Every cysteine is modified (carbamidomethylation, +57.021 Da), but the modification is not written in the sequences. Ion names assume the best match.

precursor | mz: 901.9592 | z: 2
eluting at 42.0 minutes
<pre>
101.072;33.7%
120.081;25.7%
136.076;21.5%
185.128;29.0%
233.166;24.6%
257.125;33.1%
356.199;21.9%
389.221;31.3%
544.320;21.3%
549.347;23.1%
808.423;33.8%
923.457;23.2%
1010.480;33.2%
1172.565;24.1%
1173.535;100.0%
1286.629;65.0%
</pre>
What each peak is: 185.128 -> y1, 549.347 -> y4, 808.423 -> y7, 923.457 -> y8, 1010.480 -> y9, 1173.535 -> y10, 1286.629 -> y11, 389.221 -> b3, 233.166 -> a2, 257.125 -> int(QQ), 101.072 -> immonium Q, 120.081 -> immonium F, 136.076 -> immonium Y
Rank 1: LFQQIYSDGSDEVK[Label:13C(6)15N(2)]R[Label:13C(6)15N(4)] (99%)
Modified residues: a heavy SILAC label on K14 and a heavy SILAC label on R15 | Monoisotopic mass: 1801.8965 Da | Explained intensity: 88% | Backbone bonds with an ion: 8 of 14

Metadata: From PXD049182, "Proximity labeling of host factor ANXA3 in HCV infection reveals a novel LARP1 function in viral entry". Conditions of this sample: organism: Homo sapiens; hepatitis C virus; strain: Huh7.5; material: cell lysate streptavidin pull-down; extract: biotinylated proteins, streptavidin enrichment, in-gel trypsin digest. Enzymatic digestion was performed using trypsin. These are HCD spectra acquired on Q Exactive.